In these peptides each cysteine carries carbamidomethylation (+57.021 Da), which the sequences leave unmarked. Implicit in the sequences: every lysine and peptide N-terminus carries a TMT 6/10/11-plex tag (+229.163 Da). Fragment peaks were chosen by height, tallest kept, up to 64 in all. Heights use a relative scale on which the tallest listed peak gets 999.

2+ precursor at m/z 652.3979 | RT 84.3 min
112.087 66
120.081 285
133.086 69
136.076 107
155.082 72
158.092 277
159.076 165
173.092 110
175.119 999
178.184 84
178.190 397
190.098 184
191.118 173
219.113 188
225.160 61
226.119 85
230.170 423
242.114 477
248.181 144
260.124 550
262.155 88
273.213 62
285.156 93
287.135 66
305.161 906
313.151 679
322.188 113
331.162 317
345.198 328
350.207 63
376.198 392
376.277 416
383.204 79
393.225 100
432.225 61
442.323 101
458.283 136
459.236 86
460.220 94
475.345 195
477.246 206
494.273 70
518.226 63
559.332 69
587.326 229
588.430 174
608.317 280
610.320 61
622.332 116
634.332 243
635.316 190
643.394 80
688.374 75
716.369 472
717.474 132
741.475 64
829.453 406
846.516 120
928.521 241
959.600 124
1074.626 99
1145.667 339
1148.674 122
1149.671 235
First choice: DLEELVK
Chance of being right: 35%
Runners-up: DIEEIVK, 30%; DLEEIVK, 30%
The I/L forms fit the peaks equally well.
Annotation (first sequence): intact tag = 230.170, b1 = 345.198, y1 = 376.277, b2 = 458.283, y2 = 475.345, a3 = 559.332, b3 = 587.326, y3 = 588.430, prec-H2O 2+ = 643.394, a4 = 688.374, b4 = 716.369, y4 = 717.474, b5 = 829.453, y5 = 846.516, b6 = 928.521, y6 = 959.600

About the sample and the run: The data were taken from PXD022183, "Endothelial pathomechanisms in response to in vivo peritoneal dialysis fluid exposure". The sample was taken from Homo sapiens. Protein cleavage by trypsin. Acquisition details: instrument Q Exactive, fragmentation HCD.